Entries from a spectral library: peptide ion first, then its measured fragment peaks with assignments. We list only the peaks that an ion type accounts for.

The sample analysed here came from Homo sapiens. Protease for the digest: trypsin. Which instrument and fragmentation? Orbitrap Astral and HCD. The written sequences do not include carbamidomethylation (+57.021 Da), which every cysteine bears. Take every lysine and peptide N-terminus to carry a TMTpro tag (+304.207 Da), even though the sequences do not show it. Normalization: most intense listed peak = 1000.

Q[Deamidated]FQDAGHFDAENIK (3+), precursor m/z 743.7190
(110.0712,1000) = imm. H
(434.2556,261) = b1
(451.3211,728) = y1
(545.2644,181) = b7(2+)
(564.3995,320) = y2
(618.7990,178) = b8(2+)
(676.3107,658) = b9(2+)
(678.4517,231) = y3
(709.3935,162) = b3
(776.3495,237) = b11(2+)
(824.4103,429) = b4
(895.4528,305) = b5
(952.4692,395) = b6
Confidence: fairly high, 95%

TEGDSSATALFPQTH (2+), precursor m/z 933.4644
(110.0706,256) = imm. H
(120.0807,175) = imm. F
(156.0761,1000) = y1
(239.1134,400) = y2-18
(257.1239,633) = y2
(327.1668,388) = int(PQT)
(368.1559,306) = y3-17
(406.2595,219) = b1
(482.2378,704) = y4
(535.3062,229) = b2
(707.3570,556) = b4
(881.4244,172) = b6
(924.4437,248) = parent-18(2+)
(1035.4952,353) = b8-18
(1053.5070,285) = b8
(1106.5238,209) = b9-18
(1124.5367,200) = b9
(1237.6283,220) = b10
Confidence: high, 99%

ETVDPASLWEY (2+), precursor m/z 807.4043
(159.0915,795) = imm. W
(182.0811,66) = y1
(293.1122,122) = y2-18
(434.2546,160) = b1
(634.3748,133) = b3
(749.4006,1000) = b4
(846.4491,71) = b5
(1004.5200,161) = b7
(1089.6100,116) = a8
(1099.5828,60) = b8-18
(1117.6110,129) = b8
Confidence: high, 99%